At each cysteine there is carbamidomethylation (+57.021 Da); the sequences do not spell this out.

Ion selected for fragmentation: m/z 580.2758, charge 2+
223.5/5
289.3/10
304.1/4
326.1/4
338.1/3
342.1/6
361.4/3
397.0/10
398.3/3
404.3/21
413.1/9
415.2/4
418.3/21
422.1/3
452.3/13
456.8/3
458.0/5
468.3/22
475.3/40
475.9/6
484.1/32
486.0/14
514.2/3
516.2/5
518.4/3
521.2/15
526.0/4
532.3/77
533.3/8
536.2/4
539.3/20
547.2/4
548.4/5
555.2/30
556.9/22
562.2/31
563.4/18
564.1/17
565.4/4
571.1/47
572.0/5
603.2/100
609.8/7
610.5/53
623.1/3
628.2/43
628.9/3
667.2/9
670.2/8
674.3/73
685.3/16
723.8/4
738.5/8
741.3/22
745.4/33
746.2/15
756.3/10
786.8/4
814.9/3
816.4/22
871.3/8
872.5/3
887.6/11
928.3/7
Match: GSGAAAAAAGADGGR [0.99]
Chemical formula: C44H74N18O19
Precursor error: -0.6 ppm
Matched intensity: 60%
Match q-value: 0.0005
Protein: Major ampullate spidroin 3B variant 1 (MaSp3B1, A0A8X6QY90)
Neutral mass: 1158.537 Da
Residues the ladder does not order: G1-A4, G14-R15
Interpreted peaks:
m/z 289.3: y3
m/z 326.1: b5-18
m/z 404.3: y4
m/z 415.2: b6
m/z 468.3: b7-18
m/z 475.3: y5
m/z 486.0: b7
m/z 514.2: y6-18
m/z 532.3: y6
m/z 533.3: y6+i
m/z 539.3: b8-18
m/z 571.1: precursor-18^2
m/z 603.2: y7
m/z 628.2: b9
m/z 667.2: b10-18
m/z 674.3: y8
m/z 685.3: b10
m/z 745.4: y9
m/z 746.2: y9+i
m/z 756.3: b11
m/z 816.4: y10
m/z 871.3: b12
m/z 887.6: y11
m/z 928.3: b13

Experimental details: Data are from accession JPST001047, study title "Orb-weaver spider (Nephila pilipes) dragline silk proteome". The sample was taken from Nephila pilipes. Sample details: material: dragline silk. Proteins were subjected to digestion with trypsin. MS/MS acquired on LTQ Orbitrap. Fragments were measured at unit resolution, so match them within 0.5 m/z.